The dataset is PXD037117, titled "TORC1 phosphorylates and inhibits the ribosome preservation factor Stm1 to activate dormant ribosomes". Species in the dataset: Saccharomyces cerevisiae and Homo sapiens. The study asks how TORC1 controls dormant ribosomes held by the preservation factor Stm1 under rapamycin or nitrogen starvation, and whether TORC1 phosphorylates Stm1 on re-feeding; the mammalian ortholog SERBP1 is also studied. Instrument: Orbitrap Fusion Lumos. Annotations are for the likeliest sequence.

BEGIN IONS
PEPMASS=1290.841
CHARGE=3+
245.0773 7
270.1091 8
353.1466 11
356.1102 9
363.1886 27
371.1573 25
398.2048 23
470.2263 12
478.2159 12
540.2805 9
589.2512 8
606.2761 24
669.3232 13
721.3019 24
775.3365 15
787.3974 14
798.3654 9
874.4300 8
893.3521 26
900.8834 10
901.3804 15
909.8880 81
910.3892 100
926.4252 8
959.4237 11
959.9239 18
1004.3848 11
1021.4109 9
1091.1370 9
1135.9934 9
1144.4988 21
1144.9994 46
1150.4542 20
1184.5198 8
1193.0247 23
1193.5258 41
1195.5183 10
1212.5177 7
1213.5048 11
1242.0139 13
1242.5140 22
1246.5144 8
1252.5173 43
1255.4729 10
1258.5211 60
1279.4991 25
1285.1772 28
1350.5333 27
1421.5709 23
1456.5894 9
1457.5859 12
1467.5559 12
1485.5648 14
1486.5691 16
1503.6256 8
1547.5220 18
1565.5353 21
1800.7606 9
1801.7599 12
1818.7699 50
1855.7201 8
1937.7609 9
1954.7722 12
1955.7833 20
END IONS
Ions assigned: -
Top candidate: no reliable match